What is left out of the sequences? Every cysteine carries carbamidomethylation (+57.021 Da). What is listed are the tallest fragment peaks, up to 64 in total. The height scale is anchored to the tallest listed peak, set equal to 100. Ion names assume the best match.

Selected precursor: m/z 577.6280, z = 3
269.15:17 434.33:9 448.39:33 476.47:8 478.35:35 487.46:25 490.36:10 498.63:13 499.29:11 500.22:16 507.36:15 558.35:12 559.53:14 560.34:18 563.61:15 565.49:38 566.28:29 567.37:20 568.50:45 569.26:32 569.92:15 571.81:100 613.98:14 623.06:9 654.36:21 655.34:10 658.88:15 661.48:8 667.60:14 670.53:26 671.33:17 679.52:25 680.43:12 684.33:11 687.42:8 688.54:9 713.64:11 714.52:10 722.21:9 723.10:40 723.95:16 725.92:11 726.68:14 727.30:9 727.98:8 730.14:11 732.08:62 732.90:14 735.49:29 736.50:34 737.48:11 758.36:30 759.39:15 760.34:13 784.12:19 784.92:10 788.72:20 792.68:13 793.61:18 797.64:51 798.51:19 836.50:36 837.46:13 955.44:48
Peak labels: b2 at 269.15; b8++ at 448.39; y4 or y8++ at 487.46; y10++ at 565.49; prec-H2O+++ at 571.81; b11++ at 623.06; y12++ at 667.60; b12++ at 679.52; y13++ at 732.08; y6 at 735.49; b7 at 758.36; b7 M+1 at 759.39; y14++ at 797.64; y7 at 836.50; y7 M+1 at 837.46
Possible identities:
1) HMEGFGVHTFTLINK (99%)
Chemical formula: C79H119N21O21S; Precursor mass error: +0.7 ppm; Explained intensity: 38%; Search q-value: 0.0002; Precursor neutral mass: 1729.862 Da; Order taken from the database: G4-F5, G6-V7, F10-T11, I13-K15

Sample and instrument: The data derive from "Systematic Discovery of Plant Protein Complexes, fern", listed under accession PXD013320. The sample was prepared from Ceratopteris richardii. Experimental condition: run type: fraction series; material: frond extract; extract: native extract, size exclusion chromatography. Protein cleavage by trypsin. Instrument: Orbitrap Fusion. Fragments were measured at unit resolution, so match them within 0.5 m/z.